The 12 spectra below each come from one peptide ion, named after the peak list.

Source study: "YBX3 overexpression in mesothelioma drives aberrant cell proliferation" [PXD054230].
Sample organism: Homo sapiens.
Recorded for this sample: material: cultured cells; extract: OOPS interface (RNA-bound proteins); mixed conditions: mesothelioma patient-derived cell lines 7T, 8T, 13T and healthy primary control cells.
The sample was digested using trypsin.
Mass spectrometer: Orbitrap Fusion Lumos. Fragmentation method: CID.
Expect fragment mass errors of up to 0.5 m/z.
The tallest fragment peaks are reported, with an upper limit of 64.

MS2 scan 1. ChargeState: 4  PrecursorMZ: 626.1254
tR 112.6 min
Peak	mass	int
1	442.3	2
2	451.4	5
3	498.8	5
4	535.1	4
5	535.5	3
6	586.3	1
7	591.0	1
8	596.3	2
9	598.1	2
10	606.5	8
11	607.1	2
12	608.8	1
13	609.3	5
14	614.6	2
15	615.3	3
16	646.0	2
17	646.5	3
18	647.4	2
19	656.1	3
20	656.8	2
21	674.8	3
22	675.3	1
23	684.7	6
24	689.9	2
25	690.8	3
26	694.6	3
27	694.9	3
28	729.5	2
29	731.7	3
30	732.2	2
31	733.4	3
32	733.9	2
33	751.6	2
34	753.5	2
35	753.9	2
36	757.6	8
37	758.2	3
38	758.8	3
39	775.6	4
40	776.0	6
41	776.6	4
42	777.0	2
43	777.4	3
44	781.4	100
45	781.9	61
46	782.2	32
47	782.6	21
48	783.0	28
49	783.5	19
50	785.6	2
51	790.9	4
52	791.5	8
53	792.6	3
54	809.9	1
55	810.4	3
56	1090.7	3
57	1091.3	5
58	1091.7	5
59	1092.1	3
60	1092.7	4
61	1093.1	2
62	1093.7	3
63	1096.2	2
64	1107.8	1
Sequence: (tmtpro)-SRFWYFVSQLK(tmtpro)K(tmtpro) - highly likely
Modified residues: a TMTpro tag on the N-terminus, a TMTpro tag on K11 and a TMTpro tag on K12
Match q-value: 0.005
Protein match: Large ribosomal subunit protein eL20 (RPL18A, Q02543)
Peak assignments: 451.4 y(1) +K(tmtpro); 656.1 y(6) 2+

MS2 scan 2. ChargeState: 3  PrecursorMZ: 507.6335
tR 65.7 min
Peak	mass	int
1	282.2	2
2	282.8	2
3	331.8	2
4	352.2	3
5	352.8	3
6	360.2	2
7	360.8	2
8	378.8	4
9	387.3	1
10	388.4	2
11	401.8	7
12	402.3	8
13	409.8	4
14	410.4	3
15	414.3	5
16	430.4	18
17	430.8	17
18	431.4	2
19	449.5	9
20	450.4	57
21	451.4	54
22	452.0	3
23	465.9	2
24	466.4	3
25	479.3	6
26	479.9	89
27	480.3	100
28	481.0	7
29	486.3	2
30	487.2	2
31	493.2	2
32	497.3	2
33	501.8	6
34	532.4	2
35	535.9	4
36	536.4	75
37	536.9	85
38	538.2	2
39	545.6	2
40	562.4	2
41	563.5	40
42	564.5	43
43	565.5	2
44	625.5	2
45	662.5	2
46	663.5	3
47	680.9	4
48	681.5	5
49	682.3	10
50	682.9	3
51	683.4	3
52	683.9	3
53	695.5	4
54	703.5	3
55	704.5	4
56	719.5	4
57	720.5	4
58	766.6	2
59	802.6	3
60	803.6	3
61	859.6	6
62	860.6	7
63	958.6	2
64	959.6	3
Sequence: (tmtpro)-TLDAPGPNK(tmtpro) - highly likely
Modified residues: a TMTpro tag on the N-terminus and a TMTpro tag on K9
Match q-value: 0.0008
Protein match: Cullin-9 (CUL9, Q8IWT3)
Peak assignments: 719.5 y(4); 360.2 y(4) 2+; 802.6 b(5); 859.6 b(6) +G; 430.4 b(6) 2+

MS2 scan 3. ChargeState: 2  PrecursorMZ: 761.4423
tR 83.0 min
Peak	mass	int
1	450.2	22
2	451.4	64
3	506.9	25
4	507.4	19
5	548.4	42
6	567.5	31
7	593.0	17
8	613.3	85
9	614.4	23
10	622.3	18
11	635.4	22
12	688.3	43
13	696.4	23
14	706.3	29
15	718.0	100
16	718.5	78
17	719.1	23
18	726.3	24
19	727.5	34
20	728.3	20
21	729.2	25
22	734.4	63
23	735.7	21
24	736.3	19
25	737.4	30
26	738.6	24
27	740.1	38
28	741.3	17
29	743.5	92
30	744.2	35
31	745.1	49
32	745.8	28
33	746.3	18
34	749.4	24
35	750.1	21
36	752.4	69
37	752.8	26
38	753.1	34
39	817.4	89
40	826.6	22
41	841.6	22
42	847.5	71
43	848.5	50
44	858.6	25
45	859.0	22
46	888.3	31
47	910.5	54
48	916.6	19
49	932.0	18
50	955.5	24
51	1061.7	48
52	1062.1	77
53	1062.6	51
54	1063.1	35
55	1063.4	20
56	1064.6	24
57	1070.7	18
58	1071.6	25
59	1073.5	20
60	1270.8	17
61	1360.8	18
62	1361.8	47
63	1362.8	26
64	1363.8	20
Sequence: (tmtpro)-FDEVLYK(tmtpro) - highly likely
Modified residues: a TMTpro tag on the N-terminus and a TMTpro tag on K7
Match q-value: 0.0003
Protein match: Probable arginine--tRNA ligase, mitochondrial (RARS2, Q5T160)
Peak assignments: 451.4 y(1) +K(tmtpro); 727.5 y(3) +LY; 826.6 y(4) +V; 955.5 y(5) +E; 1070.7 y(6) +D; 567.5 b(2) +(tmtpro)-FD; 696.4 b(3) +E; 1071.6 b(6) +VLY; 752.4 parent-H2O 2+; 728.3 y(3) isotope

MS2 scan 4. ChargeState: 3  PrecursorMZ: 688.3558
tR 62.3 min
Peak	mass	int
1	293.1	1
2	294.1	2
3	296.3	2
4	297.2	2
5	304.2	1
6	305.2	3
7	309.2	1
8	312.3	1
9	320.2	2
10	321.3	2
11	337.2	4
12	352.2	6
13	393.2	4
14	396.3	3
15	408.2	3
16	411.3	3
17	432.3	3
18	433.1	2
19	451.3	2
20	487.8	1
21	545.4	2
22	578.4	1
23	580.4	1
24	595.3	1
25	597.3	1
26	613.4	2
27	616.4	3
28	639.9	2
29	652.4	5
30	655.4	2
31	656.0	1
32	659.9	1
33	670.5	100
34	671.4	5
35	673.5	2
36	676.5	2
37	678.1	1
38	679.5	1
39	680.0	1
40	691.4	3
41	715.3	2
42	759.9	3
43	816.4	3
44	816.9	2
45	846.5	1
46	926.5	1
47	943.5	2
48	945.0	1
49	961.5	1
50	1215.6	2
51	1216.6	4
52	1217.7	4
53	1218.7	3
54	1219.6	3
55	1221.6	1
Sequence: (tmtpro)-ATTLPDAQDTEALQER - highly likely
Modified residues: a TMTpro tag on the N-terminus
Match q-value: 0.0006
Protein match: C2 domain-containing protein 3 (C2CD3, Q4AC94)
Peak assignments: 432.3 y(3) +QER; 616.4 y(5) +AL; 691.4 b(4); 1217.7 b(9); 759.9 b(12) 2+ +TEA; 816.4 b(13) 2+ +L; 943.5 y(8)-H2O; 1218.7 b(9) isotope

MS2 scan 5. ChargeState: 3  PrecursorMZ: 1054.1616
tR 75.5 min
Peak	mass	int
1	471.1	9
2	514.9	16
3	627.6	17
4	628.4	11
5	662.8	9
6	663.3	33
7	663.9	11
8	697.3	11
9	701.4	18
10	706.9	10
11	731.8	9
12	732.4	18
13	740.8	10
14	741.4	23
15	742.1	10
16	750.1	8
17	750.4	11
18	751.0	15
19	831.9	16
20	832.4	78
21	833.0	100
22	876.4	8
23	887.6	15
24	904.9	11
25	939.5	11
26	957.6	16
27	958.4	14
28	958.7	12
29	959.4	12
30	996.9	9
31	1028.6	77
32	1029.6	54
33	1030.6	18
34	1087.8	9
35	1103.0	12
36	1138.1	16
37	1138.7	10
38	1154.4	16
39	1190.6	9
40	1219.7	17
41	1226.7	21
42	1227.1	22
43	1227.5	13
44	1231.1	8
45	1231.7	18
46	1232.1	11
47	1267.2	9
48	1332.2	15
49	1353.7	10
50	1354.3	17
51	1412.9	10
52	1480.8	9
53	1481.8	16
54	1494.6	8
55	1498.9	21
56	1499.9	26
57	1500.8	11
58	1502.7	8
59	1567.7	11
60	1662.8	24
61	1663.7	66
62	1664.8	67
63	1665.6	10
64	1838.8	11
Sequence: (tmtpro)-QSHAASAAPQASSPPDYTMAWAEYYR - highly likely
Modified residues: a TMTpro tag on the N-terminus
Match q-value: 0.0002
Protein match: Far upstream element-binding protein 3 (FUBP3, Q96I24)
Peak assignments: 701.4 y(5); 887.6 y(6) +W; 1190.6 y(9) +TMA; 1353.7 y(10) +Y; 1662.8 y(13) +PPD; 831.9 y(13) 2+; 957.6 b(7); 1028.6 b(8) +A; 514.9 b(8) 2+; 627.6 b(10) 2+ +PQ; 663.3 b(11) 2+ +A; 1498.9 b(13) +SS; 750.1 b(13) 2+; 939.5 b(7)-H2O; 1481.8 b(13)-NH3; 1029.6 b(8) isotope

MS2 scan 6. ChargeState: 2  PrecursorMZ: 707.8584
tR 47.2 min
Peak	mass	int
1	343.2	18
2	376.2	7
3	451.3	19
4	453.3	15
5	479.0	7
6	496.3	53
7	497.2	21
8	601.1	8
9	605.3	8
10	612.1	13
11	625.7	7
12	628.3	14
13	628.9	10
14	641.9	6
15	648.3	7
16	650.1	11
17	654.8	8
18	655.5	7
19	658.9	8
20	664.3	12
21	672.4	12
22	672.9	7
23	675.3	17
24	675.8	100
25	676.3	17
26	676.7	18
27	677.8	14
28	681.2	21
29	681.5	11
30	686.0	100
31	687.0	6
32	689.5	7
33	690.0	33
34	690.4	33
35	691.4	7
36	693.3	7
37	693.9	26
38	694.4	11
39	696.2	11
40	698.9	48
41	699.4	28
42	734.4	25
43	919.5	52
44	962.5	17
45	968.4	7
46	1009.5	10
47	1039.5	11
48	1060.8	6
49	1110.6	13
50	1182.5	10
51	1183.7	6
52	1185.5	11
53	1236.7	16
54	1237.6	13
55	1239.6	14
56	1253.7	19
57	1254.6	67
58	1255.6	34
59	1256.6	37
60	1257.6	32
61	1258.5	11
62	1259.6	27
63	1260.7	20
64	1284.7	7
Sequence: (tmtpro)-AAVEEDAYSR - highly likely
Modified residues: a TMTpro tag on the N-terminus
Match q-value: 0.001
Protein match: Oxysterol-binding protein-related protein 5 (OSBPL5, Q9H0X9)
Peak assignments: 496.3 y(4); 968.4 y(8); 1039.5 y(9) +A; 376.2 b(1) +(tmtpro)-A; 675.3 b(4) +AVE; 919.5 b(6) +ED; 698.9 parent-H2O 2+; 497.2 y(4) isotope

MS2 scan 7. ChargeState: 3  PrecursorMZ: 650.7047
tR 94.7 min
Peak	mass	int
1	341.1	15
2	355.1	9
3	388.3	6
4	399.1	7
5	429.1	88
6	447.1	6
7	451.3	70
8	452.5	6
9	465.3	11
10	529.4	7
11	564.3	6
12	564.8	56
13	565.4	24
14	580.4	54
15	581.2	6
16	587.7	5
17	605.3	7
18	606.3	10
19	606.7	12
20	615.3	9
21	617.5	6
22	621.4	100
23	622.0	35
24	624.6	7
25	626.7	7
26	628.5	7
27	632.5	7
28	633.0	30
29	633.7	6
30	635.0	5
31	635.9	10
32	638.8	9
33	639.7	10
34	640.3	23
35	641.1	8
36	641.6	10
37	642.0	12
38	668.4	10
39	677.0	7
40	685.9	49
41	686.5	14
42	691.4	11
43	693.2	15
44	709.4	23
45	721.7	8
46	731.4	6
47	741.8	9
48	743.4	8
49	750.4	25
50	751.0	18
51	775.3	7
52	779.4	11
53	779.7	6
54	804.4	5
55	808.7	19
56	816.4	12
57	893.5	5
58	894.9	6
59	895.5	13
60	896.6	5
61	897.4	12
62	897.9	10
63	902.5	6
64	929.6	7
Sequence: (tmtpro)-APEDVIQALEEK(tmtpro) - almost certain
Modified residues: a TMTpro tag on the N-terminus and a TMTpro tag on K12
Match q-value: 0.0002
Protein match: RNA N(6)-adenosine-methyltransferase METTL16 (METTL16, Q86W50)
Peak assignments: 451.3 y(1) +K(tmtpro); 580.4 y(2) +E; 709.4 y(3) +E; 893.5 y(5) +AL; 617.5 y(8) 2+ +VIQ; 816.4 b(5); 929.6 b(6) +I; 465.3 b(6) 2+; 529.4 b(7) 2+ +Q; 564.8 b(8) 2+ +A; 621.4 b(9) 2+ +L; 685.9 b(10) 2+ +E; 750.4 b(11) 2+ +E; 691.4 y(3)-H2O; 452.5 y(1) isotope; 581.2 y(2) isotope

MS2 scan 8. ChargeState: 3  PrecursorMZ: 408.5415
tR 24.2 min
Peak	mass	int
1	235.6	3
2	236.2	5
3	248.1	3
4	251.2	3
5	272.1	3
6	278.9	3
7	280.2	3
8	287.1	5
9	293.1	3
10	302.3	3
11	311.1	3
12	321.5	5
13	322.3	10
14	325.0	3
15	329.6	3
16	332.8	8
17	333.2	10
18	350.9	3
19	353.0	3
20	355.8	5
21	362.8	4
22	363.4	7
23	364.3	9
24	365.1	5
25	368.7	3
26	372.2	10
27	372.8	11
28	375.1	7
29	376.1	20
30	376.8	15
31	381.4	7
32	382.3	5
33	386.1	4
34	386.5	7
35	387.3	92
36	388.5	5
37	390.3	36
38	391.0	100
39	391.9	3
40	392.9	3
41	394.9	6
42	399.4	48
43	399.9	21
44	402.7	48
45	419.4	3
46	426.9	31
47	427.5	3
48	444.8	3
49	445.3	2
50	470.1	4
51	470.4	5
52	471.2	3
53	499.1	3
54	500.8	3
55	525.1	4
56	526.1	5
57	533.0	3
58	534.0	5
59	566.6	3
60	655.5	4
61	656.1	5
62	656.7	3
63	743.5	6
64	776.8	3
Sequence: (tmtpro)-NM(ox)TSHSAR - highly likely
Modified residues: a TMTpro tag on the N-terminus and oxidation on M2
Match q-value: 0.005
Protein match: Cell division cycle protein 20 homolog (CDC20, Q12834)
Peak assignments: 333.2 y(3) +SAR; 419.4 b(1) +(tmtpro)-N; 402.7 parent-H2O 3+

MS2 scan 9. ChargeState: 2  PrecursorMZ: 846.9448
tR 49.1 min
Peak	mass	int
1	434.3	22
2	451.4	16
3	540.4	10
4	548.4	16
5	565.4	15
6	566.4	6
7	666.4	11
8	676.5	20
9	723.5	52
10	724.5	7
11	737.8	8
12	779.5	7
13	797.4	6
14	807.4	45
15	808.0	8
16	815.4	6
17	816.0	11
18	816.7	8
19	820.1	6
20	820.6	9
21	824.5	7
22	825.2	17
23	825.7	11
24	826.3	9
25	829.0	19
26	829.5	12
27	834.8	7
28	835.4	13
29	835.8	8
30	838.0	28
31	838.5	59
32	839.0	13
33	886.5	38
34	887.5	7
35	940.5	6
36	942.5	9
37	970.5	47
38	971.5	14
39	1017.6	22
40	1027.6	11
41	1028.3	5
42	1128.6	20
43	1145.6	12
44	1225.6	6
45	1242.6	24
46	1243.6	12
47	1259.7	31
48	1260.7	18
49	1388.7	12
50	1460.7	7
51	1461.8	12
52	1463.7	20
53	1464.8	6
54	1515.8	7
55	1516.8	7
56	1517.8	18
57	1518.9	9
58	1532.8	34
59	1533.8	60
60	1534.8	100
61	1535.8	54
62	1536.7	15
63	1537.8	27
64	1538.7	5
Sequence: (tmtpro)-ENQMYGTNK(tmtpro) - almost certain
Modified residues: a TMTpro tag on the N-terminus and a TMTpro tag on K9
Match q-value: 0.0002
Protein match: Kinesin-like protein KIF23 (KIF23, Q02241)
Peak assignments: 451.4 y(1) +K(tmtpro); 565.4 y(2) +N; 666.4 y(3) +T; 723.5 y(4) +G; 886.5 y(5) +Y; 1017.6 y(6) +M; 1145.6 y(7) +Q; 1259.7 y(8) +N; 434.3 b(1) +(tmtpro)-E; 548.4 b(2) +N; 676.5 b(3) +Q; 807.4 b(4) +M; 970.5 b(5) +Y; 1027.6 b(6) +G; 1128.6 b(7) +T; 1242.6 b(8) +N; 1225.6 b(8)-NH3; 779.5 a(4); 942.5 a(5); 838.0 parent-H2O 2+; 566.4 y(2) isotope; 724.5 y(4) isotope; 887.5 y(5) isotope; 971.5 b(5) isotope; 1243.6 b(8) isotope; 1260.7 y(8) isotope

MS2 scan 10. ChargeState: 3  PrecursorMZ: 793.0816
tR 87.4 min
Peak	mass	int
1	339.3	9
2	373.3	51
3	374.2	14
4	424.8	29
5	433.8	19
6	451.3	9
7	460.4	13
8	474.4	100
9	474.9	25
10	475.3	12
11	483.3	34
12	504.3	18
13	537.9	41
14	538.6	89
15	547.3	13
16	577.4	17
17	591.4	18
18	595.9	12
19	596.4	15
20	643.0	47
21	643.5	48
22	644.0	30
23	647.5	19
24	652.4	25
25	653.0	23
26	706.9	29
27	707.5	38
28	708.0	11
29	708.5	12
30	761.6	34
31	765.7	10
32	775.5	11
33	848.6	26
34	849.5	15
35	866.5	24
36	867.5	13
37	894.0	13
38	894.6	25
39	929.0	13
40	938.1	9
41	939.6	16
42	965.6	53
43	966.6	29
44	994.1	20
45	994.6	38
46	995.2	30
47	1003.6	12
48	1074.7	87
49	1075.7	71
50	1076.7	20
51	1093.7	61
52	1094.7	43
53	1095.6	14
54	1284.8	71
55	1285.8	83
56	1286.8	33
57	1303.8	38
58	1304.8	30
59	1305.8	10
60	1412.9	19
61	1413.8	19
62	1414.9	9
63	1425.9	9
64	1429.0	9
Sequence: (tmtpro)-GSQMGTVQPIPC(cam)LLSMPTR - almost certain
Modified residues: a TMTpro tag on the N-terminus and carbamidomethylation on C12
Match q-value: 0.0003
Protein match: Constitutive coactivator of PPAR-gamma-like protein 1 (FAM120A, Q9NZB2)
Peak assignments: 373.3 y(3) +PTR; 504.3 y(4) +M; 591.4 y(5) +S; 1074.7 y(9); 537.9 y(9) 2+; 1284.8 y(11) +PI; 643.0 y(11) 2+; 1412.9 y(12) +Q; 706.9 y(12) 2+; 577.4 b(3) +(tmtpro)-GSQ; 866.5 b(6) +MGT; 433.8 b(6) 2+; 965.6 b(7) +V; 1093.7 b(8) +Q; 595.9 b(9) 2+ +P; 1303.8 b(10) +I; 652.4 b(10) 2+; 894.0 b(14) 2+; 848.6 b(6)-H2O; 1285.8 b(10)-H2O; 994.1 b(16)-H2O 2+; 374.2 y(3) isotope; 867.5 b(6) isotope; 966.6 b(7) isotope; 1075.7 y(9) isotope; 1094.7 b(8) isotope; 1286.8 b(10)-H2O isotope; 1304.8 b(10) isotope; 1413.8 y(12) isotope

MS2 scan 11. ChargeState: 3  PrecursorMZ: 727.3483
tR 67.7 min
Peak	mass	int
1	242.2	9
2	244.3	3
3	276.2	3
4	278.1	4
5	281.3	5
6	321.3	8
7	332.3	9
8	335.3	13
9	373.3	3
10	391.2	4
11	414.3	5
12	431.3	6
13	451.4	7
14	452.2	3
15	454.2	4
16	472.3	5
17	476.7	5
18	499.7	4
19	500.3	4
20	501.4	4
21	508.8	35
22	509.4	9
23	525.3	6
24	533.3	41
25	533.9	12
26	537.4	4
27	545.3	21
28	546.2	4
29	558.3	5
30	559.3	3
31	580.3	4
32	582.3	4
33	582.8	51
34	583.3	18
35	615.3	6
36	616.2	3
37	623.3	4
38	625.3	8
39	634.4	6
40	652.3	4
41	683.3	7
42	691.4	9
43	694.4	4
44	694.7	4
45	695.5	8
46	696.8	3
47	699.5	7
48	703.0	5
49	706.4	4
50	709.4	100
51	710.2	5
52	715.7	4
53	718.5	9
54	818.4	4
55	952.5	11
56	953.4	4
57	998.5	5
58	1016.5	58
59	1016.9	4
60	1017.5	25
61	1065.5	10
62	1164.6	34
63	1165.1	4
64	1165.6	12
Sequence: (tmtpro)-EMEEELVPTGSEPGDTR - almost certain
Modified residues: a TMTpro tag on the N-terminus
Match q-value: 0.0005
Protein match: 182 kDa tankyrase-1-binding protein (TNKS1BP1, Q9C0C2)
Peak assignments: 276.2 y(2) +TR; 391.2 y(3) +D; 545.3 y(5) +PG; 1016.5 y(10); 508.8 y(10) 2+; 558.3 y(11) 2+ +V; 694.4 b(3) +(tmtpro)-EME; 952.5 b(5) +EE; 1065.5 b(6) +L; 533.3 b(6) 2+; 1164.6 b(7) +V; 582.8 b(7) 2+; 373.3 y(3)-H2O; 998.5 y(10)-H2O; 537.4 a(2); 546.2 y(5) isotope; 953.4 b(5) isotope

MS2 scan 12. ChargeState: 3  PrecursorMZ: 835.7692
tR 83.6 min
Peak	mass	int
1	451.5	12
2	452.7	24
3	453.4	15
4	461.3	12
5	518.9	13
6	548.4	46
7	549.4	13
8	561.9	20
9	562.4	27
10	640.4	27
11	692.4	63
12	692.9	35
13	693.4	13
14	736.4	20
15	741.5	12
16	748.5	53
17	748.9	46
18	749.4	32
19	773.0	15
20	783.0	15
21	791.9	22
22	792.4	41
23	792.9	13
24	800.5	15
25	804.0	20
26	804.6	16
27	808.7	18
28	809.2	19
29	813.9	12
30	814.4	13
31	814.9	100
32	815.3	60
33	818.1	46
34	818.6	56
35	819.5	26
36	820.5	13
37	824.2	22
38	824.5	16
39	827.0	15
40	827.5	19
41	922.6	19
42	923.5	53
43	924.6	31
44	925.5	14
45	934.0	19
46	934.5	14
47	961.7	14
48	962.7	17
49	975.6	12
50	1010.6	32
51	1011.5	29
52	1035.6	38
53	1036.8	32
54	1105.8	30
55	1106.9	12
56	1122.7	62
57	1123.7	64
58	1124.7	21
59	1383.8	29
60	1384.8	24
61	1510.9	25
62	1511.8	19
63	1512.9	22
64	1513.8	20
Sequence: (tmtpro)-M(ox)LAQSALSPYLSSPVSSYQR - highly likely
Modified residues: a TMTpro tag on the N-terminus and oxidation on M1
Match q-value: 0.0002
Protein match: RNA-binding motif, single-stranded-interacting protein 2 (RBMS2, Q15434)
Peak assignments: 640.4 y(5); 923.5 y(8) +SPV; 1010.6 y(9) +S; 1123.7 y(10) +L; 562.4 y(10) 2+; 1383.8 y(12) +PY; 922.6 b(6); 1035.6 b(7) +L; 1122.7 b(8) +S; 748.5 b(11) 2+ +PYL; 791.9 b(12) 2+ +S; 818.6 y(7)-H2O; 783.0 b(12)-H2O 2+; 692.4 y(12) 2+ or b(10) 2+; 819.5 y(7)-H2O isotope; 924.6 y(8) isotope; 1124.7 y(10) isotope; 1384.8 y(12) isotope